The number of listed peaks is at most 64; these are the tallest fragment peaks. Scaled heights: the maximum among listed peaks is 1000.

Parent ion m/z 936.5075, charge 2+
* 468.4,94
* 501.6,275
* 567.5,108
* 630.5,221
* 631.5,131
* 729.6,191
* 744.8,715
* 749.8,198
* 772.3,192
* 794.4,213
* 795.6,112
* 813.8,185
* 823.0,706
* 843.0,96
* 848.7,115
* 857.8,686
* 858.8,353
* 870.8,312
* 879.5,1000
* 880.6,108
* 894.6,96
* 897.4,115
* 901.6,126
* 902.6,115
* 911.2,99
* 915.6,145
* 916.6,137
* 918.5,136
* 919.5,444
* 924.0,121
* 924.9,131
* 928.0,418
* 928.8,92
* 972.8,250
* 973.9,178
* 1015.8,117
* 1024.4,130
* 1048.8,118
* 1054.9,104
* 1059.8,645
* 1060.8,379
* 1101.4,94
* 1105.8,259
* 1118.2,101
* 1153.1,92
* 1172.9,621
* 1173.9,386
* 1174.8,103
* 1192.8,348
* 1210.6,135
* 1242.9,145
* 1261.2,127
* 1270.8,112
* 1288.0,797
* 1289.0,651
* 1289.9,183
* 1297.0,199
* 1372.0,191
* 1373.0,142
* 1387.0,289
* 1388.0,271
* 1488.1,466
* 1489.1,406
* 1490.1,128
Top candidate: DLGVTVDLSDKVEGLGVR (99%)
Formula: C80H138N22O29
Explained intensity: 55%
Bonds covered: 11 of 17
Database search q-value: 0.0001
Residues whose order the peaks leave open: D1-G3, G14-R18
Peak labels: 468.4 is b5-H2O+ | 501.6 is y5+ | 567.5 is b6-H2O+ | 630.5 is y6+ | 729.6 is y7+ | 744.8 is y14++ | 794.4 is y15++ | 813.8 is b8+ or y16-H2O++ | 857.8 is y8+ | 858.8 is y8+ 13C | 972.8 is y9+ | 973.9 is y9+ 13C | 1015.8 is b10+ | 1059.8 is y10+ | 1060.8 is y10+ 13C | 1172.9 is y11+ | 1173.9 is y11+ 13C | 1242.9 is b12+ | 1288.0 is y12+ | 1289.0 is y12+ 13C | 1372.0 is b13+ | 1373.0 is b13+ 13C | 1387.0 is y13+ | 1388.0 is y13+ 13C | 1488.1 is y14+ | 1489.1 is y14+ 13C

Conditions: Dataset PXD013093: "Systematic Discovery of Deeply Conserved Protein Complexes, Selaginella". This sample is of Selaginella moellendorffii origin. Co-fractionation mass spectrometry of a native protein extract from the spike moss Selaginella moellendorffii to discover conserved protein complexes. One extract from green tissue was separated by size exclusion chromatography and by a triple-column ion exchange series, and each fraction was analysed by LC-MS/MS. Experimental condition: run type: fraction series; material: green tissue; extract: native protein extract, size exclusion chromatography; fraction: SEC fraction 26. The enzyme used for digestion was trypsin. Tandem mass spectra were obtained on Orbitrap Fusion Lumos. Low-resolution MS/MS; allow 0.5 m/z on fragment masses.